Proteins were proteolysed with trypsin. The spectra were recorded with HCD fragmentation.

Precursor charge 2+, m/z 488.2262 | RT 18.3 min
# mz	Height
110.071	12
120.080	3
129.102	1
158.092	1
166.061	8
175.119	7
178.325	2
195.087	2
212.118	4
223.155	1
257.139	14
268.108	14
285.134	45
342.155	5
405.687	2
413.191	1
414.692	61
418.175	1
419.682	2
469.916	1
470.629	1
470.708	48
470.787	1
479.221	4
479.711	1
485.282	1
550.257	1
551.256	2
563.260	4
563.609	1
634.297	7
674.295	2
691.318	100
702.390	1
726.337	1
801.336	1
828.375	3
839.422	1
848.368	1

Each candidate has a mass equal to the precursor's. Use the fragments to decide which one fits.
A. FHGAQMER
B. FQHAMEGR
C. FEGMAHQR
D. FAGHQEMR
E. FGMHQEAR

Select A (FHGAQMER). How many b and y ions match? 10 for A, 6 for B, 4 for C, 6 for D and 4 for E.

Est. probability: 99%
What each peak is: 110.071 (imm(H)), 120.080 (imm(F)), 158.092 (y1-NH3), 175.119 (y1), 195.087 (int HG), 257.139 (a2), 285.134 (b2), 342.155 (b3), 405.687 (y7-H2O 2+), 413.191 (b4), 414.692 (y7 2+), 418.175 (y3-NH3), 479.221 (parent-H2O 2+), 479.711 (parent-NH3 2+), 563.260 (y4), 634.297 (y5), 674.295 (y6-NH3), 691.318 (y6), 801.336 (b7), 828.375 (y7)